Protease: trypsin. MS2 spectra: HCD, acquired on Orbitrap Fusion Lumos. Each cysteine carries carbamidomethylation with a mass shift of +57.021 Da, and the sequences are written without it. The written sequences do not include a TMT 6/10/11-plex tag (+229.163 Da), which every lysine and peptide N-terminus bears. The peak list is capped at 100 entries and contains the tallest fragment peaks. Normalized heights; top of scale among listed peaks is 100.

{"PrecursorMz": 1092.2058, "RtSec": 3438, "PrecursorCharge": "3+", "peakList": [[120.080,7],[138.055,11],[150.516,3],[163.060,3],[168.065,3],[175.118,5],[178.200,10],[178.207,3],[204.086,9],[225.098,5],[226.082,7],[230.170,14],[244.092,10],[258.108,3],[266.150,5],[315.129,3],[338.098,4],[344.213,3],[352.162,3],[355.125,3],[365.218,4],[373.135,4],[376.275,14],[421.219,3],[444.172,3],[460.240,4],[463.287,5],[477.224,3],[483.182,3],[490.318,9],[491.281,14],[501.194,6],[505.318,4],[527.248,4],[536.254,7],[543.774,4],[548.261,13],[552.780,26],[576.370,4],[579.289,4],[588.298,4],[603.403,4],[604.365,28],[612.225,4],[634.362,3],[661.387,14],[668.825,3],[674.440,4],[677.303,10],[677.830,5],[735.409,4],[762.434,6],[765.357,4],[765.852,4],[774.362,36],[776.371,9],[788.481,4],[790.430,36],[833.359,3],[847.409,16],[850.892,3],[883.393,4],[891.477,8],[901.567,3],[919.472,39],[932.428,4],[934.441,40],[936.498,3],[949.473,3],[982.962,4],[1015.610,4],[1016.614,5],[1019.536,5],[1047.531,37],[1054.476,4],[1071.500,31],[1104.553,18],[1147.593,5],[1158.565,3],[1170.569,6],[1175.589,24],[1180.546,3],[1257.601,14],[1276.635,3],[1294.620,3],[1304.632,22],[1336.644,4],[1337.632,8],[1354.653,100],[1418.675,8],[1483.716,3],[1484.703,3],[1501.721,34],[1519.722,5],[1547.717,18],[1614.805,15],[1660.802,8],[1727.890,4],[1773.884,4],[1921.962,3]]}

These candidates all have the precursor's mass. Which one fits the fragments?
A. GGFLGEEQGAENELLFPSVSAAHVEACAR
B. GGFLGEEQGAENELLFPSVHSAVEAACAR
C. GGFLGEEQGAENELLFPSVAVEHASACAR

B
Ion matches (b and y): 25 for A, 30 for B and 25 for C.

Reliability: 99%
Fragment ions: 120.080 -> imm F, 175.118 -> y1, 225.098 -> internal-HS, 226.082 -> internal-EN-H2O, 230.170 -> cleaved tag, 244.092 -> internal-EN, 258.108 -> internal-EQ, 315.129 -> internal-EQG, 344.213 -> b2, 355.125 -> internal-ENE-H2O, 373.135 -> internal-ENE, 421.219 -> internal-PSVH, 444.172 -> internal-GEEQ, 463.287 -> a3, 477.224 -> y4, 491.281 -> b3, 527.248 -> y10-H2O++, 536.254 -> y10++, 548.261 -> y5, 576.370 -> a4, 579.289 -> internal-PSVHSA, 604.365 -> b4, 661.387 -> b5, 668.825 -> y13-H2O++, 677.303 -> y6, 677.830 -> y13++, 762.434 -> a6, 776.371 -> y7, 790.430 -> b6, 847.409 -> y8, 891.477 -> a7, 919.472 -> b7, 934.441 -> y9, 1019.536 -> a8, 1047.531 -> b8, 1054.476 -> y10-NH3, 1071.500 -> y10, 1104.553 -> b9, 1147.593 -> a10, 1158.565 -> b10-NH3, 1170.569 -> y11, 1175.589 -> b10, 1257.601 -> y12, 1276.635 -> a11, 1304.632 -> b11, 1336.644 -> y13-H2O, 1337.632 -> y13-NH3, 1354.653 -> y13, 1418.675 -> b12, 1483.716 -> y14-H2O, 1484.703 -> y14-NH3, 1501.721 -> y14, 1519.722 -> a13, 1547.717 -> b13, 1614.805 -> y15, 1660.802 -> b14, 1727.890 -> y16, 1773.884 -> b15